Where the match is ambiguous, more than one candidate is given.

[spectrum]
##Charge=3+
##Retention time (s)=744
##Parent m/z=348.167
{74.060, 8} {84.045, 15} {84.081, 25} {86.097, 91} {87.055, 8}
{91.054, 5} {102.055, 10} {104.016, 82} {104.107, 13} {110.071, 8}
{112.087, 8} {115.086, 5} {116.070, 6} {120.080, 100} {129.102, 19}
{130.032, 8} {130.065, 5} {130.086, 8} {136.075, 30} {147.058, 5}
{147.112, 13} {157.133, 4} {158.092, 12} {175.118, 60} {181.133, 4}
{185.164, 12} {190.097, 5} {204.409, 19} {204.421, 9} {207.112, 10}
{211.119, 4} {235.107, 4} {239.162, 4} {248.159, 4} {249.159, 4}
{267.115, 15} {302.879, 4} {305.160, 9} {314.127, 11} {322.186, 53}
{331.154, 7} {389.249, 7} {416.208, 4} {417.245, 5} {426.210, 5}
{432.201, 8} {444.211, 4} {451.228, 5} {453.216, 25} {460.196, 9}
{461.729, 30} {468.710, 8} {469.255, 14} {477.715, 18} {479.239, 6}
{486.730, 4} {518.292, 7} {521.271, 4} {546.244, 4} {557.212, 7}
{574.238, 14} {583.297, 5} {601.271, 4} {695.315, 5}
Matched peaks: 175.118 -> y1 +R; 322.186 -> y2 +F; 469.255 -> y3 +F; 583.297 -> y4 +N; 331.154 -> b2 +C(pam)R; 460.196 -> b3 +E; 574.238 -> b4 +N; 158.092 -> y1-NH3; 305.160 -> y2-NH3; 695.315 -> y5-NH3; 426.210 -> y6-NH3^2; 314.127 -> b2-NH3; 557.212 -> b4-NH3; 147.058 -> a1; 432.201 -> a3; 546.244 -> a4; 84.045 -> immonium E-H2O; 87.055 -> immonium N; 102.055 -> immonium E; 112.087 -> immonium R-NH3; 120.080 -> immonium F
First choice: C(pam)RENFFR
ID confidence: leaning
Other contenders: -
Precursor neutral mass: 1041.479 Da

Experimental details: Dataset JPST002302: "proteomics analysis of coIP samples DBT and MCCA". The sample is from Mus musculus. Sample details: genotype: wild type; treatment: anti-MCCA antibody pull-down. Proteins were cut into peptides with trypsin. Spectra were acquired by HCD fragmentation; the instrument was Q Exactive.